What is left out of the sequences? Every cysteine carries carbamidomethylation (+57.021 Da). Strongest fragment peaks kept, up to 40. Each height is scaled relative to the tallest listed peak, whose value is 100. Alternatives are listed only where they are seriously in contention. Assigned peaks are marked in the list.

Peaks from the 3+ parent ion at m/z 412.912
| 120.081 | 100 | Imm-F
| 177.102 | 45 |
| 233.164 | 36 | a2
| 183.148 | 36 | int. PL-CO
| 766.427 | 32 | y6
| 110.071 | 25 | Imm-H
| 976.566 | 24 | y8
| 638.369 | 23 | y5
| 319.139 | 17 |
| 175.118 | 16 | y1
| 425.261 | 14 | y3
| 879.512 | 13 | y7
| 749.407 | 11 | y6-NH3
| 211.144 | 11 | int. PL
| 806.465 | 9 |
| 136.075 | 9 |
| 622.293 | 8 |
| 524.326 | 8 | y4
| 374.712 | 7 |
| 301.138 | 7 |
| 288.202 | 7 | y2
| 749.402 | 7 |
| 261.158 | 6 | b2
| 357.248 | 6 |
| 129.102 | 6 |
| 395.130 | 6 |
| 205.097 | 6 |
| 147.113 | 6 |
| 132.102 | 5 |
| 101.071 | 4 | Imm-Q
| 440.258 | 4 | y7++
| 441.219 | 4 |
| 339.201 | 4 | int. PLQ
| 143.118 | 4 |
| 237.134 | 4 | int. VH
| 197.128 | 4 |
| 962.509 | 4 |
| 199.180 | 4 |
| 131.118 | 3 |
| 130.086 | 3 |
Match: IFPLQNVHIR (prob. 99%)
Molecular formula: C58H93N17O13
Calculated monoisotopic mass: 1235.7139 Da
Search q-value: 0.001
Protein: Small ribosomal subunit protein eS1 (RPS1, A0AAV5QIK4)
Cleavage: one end was not made by the enzyme
Order not fixed by the main ion series: I1-F2

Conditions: Sample: Saccharomycopsis capsularis. Conditions of this sample: strain: NRRL Y-17639; genotype: tRNA-Leu(CAG) deletion; material: cells; treatment: sporulation condition; medium: YM agar; time: 24 days at 25 °C. The protein sample was treated with trypsin for digestion. Acquired on Q Exactive. Fragments with a clear isotope pattern were recalculated as singly charged ions.